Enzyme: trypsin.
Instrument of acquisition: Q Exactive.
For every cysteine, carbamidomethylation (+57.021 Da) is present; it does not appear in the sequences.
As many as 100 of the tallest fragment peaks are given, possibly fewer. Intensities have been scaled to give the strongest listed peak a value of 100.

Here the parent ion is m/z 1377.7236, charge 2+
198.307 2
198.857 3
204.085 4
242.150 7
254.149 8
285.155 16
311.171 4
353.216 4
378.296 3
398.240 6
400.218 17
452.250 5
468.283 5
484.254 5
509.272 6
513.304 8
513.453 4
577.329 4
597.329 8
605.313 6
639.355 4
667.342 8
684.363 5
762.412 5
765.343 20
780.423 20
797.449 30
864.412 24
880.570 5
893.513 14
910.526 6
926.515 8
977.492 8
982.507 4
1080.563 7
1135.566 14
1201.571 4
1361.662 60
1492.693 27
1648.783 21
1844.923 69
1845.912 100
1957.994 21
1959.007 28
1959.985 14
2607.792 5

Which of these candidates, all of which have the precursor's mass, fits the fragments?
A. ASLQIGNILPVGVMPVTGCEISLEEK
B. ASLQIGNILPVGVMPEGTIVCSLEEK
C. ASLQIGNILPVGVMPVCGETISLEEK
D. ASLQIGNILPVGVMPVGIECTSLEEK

Choice B (ASLQIGNILPVGVMPEGTIVCSLEEK). Count the b and y ions that match: 11 for A, 15 for B, 11 for C and 11 for D.

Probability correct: 0.99
Interpreted peaks:
internal LQ	242.15
b3-H2O+	254.15
internal IGN	285.16
internal PVGV	353.22
internal IGNI	398.24
b4+	400.22
internal PVGVM	484.25
b5+	513.30
y5+	605.31
b7-NH3+	667.34
b7+	684.36
y6+	765.34
b8-NH3+	780.42
b8+	797.45
y7+	864.41
b9-NH3+	893.51
b9+	910.53
y8+	977.49
y10+	1135.57
y12+	1361.66
y13+	1492.69
y15+	1648.78
y17+	1844.92
y17+ 13C	1845.91
y18+	1957.99
y18+ 13C	1959.01